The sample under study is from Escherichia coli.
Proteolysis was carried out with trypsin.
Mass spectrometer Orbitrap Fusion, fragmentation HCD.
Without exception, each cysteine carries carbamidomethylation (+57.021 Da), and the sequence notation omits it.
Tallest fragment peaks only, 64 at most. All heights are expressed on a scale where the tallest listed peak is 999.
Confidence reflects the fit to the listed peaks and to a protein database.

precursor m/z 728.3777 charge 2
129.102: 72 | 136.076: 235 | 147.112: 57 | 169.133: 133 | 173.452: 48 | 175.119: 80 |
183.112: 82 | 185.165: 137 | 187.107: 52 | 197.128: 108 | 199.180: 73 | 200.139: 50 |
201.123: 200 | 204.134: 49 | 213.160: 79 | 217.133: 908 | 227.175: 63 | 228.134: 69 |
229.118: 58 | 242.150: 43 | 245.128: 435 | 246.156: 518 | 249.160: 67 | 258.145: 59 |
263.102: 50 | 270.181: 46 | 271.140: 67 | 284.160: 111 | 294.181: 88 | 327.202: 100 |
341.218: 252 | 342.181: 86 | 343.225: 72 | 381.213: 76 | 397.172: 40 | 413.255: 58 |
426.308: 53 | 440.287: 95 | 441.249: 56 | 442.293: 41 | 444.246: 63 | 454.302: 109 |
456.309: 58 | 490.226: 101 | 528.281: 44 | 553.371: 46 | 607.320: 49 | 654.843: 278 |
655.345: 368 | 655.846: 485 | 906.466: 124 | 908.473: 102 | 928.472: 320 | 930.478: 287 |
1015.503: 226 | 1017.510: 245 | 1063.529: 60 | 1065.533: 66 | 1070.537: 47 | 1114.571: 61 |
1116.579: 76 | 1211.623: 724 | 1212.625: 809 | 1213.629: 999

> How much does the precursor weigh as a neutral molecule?
The neutral mass is 1454.741 Da, from (m/z − 1.00728) × 2.

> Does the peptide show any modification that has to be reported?
No, none.

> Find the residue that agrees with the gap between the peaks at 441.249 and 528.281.
The match is serine (S): gap 87.032, residue mass 87.032.

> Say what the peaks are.
y1 +R 175.119
y2 +A 246.156
y4 +ED 490.226
y8 928.472
y9 +S 1015.503
y10 +V 1114.571
y11 +P 1211.623
y12^2 +P 654.843
b2 +FP 245.128
b3 +P 342.181
b4 +V 441.249
b5 +S 528.281
b6-H2O 607.320
a2 217.133
a4 413.255
internal PVS 284.160
internal PPV 294.181
internal PPVS 381.213
y12^2 iso1 655.345
y12^2 iso2 655.846
y11 iso1 1212.625
y11 iso2 1213.629

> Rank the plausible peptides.
  FPPVSPLLDEDAR - 99%

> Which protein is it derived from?
Anthranilate synthase component 1 (trpE, P00895), residues 105 to 117.